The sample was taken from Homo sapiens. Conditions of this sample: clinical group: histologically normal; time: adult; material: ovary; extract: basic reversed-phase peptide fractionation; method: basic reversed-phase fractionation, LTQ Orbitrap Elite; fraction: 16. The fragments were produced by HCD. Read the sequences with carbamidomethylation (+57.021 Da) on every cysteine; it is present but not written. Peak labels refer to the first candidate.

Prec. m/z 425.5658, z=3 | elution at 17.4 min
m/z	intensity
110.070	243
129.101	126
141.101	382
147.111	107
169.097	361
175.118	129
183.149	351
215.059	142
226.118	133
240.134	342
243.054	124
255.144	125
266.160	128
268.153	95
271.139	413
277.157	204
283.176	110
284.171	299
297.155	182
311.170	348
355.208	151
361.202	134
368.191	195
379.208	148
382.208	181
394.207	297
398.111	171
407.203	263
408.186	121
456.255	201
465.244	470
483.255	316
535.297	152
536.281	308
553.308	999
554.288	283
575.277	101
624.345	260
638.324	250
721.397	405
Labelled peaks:
m/z 147.111: y1
m/z 284.171: y2
m/z 355.208: y3
m/z 456.255: y4
m/z 553.308: y5
m/z 277.157: y5++
m/z 624.345: y6
m/z 721.397: y7
m/z 361.202: y7++
m/z 169.097: b2
m/z 240.134: b3
m/z 311.170: b4
m/z 382.208: b5
m/z 483.255: b6
m/z 554.288: b7
m/z 129.101: y1-H2O
m/z 266.160: y2-H2O
m/z 535.297: y5-H2O
m/z 268.153: y5-H2O++
m/z 465.244: b6-H2O
m/z 536.281: b7-H2O
m/z 141.101: a2
m/z 283.176: a4
m/z 407.203: internal PTAH
m/z 110.070: imm H
Top hit: APAAATAPAPTAHK
Confidence: fairly high, 95%
PTMs: none; Molecular formula: C56H91N17O17; Monoisotopic mass: 1273.6779 Da; Source protein: Histone H1.10 (H1-10, Q92522); Protein positions: 130-143